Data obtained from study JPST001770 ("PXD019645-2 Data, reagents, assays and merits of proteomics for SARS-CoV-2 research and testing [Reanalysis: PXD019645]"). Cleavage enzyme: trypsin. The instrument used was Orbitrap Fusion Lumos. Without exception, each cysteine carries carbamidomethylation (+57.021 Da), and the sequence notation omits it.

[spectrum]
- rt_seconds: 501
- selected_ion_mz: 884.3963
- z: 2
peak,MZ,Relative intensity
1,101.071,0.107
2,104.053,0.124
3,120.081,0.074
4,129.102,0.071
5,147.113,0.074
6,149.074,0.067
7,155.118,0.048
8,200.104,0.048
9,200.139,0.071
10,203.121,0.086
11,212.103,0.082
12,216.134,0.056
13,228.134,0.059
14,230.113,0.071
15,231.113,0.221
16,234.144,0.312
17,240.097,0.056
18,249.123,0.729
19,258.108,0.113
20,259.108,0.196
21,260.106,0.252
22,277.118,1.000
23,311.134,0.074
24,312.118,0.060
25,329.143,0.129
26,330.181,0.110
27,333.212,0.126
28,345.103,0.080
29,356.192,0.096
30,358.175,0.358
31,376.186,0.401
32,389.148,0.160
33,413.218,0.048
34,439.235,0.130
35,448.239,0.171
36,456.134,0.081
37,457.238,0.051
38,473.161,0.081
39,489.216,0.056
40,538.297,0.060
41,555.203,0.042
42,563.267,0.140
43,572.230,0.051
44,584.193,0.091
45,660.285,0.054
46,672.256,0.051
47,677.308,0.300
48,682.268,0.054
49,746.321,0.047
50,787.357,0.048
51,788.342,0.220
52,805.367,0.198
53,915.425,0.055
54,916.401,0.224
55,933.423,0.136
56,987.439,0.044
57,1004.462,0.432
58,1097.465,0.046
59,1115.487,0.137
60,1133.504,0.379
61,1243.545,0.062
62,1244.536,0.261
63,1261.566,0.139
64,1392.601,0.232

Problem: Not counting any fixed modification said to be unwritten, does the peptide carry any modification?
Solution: Modifications to report: none.

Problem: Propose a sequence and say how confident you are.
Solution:
- EFVMQEAQQNDDVSK | 0.99

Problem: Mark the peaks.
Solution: 101.071 Q immonium; 104.053 M immonium; 120.081 F immonium; 129.102 y1-18; 147.113 y1; 200.104 int(AQ); 216.134 y2-18; 230.113 int(QE-28); 234.144 y2; 240.097 int(QE-18); 249.123 a2; 258.108 int(QE); 259.108 b2-18; 260.106 int(MQ); 277.118 b2; 311.134 int(QEA-18); 329.143 int(QEA); 333.212 y3; 345.103 int(NDD); 358.175 b3-18; 376.186 b3; 389.148 int(MQE); 448.239 y4; 473.161 int(QNDD); 489.216 b4-18; 563.267 y5; 660.285 y6-17; 677.308 y6; 746.321 b6-18; 787.357 y7-18; 788.342 y7-17; 805.367 y7; 916.401 y8-17; 933.423 y8; 987.439 y9-17; 1004.462 y9; 1115.487 y10-18; 1133.504 y10; 1243.545 y11-18; 1244.536 y11-17; 1261.566 y11; 1392.601 y12

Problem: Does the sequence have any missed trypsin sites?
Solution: Zero.

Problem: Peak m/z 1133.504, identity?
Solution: mz=1133.504; ion=y10; description=the last 10 residues (EAQQNDDVSK), charge 1+

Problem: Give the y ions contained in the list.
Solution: y1, y2, y3, y4, y5, y6, y7, y8, y9, y10, y11 and y12.

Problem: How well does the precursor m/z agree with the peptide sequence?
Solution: Theoretical m/z 884.3963; mass error 0.0 ppm.